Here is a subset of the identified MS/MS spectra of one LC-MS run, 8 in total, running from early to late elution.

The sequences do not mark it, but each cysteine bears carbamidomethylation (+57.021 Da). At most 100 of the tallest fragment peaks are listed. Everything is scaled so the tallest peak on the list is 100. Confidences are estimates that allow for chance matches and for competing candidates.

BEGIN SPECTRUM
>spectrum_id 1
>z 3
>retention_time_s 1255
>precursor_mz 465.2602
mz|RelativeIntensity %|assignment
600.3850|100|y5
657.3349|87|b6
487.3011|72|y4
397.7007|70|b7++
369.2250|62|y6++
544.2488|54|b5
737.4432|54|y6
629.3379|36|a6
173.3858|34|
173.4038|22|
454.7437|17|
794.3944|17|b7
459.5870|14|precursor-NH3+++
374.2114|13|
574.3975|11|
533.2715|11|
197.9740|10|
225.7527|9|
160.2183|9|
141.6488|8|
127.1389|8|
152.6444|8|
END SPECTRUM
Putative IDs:
* RGENSIHLIQAR - probable, 90%

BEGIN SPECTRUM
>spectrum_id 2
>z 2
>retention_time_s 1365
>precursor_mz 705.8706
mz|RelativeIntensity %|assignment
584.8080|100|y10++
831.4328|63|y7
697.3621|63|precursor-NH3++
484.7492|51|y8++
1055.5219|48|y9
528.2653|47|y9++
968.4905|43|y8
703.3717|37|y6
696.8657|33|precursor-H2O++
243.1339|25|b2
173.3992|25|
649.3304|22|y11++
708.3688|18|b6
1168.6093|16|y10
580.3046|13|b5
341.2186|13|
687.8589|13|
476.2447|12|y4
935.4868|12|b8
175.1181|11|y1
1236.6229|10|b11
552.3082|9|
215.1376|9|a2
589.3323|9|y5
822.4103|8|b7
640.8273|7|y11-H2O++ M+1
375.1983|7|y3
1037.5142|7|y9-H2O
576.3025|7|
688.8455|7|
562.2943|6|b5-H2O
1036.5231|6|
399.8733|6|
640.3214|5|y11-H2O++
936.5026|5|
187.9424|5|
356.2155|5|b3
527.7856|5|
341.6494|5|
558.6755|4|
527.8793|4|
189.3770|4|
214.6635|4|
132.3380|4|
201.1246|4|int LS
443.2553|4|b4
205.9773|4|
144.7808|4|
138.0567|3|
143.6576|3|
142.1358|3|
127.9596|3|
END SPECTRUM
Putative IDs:
* LELSHQNLTAER - confident, 99%

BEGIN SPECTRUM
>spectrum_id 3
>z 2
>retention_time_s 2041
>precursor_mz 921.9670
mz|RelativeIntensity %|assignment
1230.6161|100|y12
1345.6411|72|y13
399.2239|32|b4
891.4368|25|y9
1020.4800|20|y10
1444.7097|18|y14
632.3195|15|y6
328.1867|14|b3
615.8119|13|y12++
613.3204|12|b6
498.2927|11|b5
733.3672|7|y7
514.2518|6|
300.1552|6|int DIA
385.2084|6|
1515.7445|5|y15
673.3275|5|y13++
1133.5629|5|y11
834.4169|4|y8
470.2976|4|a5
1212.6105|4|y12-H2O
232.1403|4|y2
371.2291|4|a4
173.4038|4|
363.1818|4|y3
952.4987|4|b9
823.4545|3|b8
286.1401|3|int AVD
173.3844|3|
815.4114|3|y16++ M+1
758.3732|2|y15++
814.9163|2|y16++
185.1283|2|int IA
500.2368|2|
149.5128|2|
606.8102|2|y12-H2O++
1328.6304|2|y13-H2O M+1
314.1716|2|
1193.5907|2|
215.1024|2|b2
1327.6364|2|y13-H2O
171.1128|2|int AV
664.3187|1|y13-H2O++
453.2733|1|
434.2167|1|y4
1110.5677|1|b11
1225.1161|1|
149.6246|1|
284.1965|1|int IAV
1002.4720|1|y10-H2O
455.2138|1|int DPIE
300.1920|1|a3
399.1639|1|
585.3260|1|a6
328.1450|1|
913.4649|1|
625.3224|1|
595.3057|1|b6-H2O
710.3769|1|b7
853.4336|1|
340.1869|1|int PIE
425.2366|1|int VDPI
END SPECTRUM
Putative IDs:
* VDIAVDPIEGTTPTAMGR - confident, 99%

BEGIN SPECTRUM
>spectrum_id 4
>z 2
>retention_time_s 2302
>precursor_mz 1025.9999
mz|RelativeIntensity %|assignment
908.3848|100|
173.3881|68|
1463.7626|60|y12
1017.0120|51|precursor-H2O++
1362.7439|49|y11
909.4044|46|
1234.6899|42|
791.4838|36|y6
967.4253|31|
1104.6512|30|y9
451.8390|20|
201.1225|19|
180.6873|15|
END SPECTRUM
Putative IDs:
* EDQSQTEEEALLEVFKR - probable, 90%

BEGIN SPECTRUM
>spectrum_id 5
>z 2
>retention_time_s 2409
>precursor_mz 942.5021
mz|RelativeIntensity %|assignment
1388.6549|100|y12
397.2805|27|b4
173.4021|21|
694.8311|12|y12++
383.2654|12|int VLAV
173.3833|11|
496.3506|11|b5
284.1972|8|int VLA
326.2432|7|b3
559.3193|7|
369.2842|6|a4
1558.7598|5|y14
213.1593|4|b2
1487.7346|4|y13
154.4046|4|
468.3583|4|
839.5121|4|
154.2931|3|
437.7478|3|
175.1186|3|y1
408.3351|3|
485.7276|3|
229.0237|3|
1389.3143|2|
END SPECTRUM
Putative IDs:
* LVLAVPSADETLEEELR - probable, 90%

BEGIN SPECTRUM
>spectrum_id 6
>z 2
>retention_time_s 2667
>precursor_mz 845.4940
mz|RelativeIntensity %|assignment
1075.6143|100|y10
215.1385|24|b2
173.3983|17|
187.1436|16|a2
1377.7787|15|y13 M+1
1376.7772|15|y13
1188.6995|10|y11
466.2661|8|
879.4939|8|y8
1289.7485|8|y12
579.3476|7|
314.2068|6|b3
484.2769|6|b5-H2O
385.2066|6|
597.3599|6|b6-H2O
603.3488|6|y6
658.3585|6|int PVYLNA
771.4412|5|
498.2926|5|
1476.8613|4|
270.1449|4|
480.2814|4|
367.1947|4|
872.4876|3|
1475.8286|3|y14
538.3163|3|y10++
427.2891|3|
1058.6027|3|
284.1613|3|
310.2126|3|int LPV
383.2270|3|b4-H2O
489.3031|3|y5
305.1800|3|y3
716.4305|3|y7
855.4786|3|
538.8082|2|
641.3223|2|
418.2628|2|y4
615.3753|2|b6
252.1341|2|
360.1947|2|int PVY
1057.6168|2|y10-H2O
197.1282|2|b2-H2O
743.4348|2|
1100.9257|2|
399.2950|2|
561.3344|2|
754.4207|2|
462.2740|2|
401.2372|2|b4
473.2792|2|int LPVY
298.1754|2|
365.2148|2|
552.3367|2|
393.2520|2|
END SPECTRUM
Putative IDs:
* TLVSTLPVYLNALTGK - confident, 99%

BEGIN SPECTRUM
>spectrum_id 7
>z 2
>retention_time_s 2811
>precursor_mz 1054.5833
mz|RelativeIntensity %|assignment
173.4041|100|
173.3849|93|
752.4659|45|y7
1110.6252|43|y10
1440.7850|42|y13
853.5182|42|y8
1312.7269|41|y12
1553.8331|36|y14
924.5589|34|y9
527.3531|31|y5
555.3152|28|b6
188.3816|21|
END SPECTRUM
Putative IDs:
* AEVAALIQAMWATPQPIVAK - probable, 90%

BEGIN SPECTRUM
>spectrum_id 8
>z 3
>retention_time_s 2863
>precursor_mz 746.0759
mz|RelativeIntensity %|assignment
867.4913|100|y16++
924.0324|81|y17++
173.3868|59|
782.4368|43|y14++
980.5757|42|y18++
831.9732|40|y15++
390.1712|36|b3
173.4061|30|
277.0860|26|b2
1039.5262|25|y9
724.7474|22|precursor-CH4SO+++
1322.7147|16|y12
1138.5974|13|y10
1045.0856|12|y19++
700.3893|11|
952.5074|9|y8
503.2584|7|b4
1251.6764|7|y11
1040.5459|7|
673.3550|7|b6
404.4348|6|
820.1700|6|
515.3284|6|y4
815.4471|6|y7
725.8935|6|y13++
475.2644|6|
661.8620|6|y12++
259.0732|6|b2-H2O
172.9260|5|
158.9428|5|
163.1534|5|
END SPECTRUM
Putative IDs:
* M(+15.99)ELLAVLQALVSHQGDLNIR - confident, 99%

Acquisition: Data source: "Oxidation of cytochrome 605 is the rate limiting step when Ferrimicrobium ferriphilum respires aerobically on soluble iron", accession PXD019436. Origin (species): Ferrimicrobium acidiphilum DSM 19497. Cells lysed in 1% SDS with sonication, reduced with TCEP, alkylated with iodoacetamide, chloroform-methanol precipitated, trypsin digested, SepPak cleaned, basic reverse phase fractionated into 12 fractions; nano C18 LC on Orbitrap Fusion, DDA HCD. Sample conditions: run type: fraction series; strain: DSM 19497; material: cells; fraction: basic reverse phase fraction 07. The protease used was trypsin. Spectra were recorded on Orbitrap Fusion using HCD fragmentation.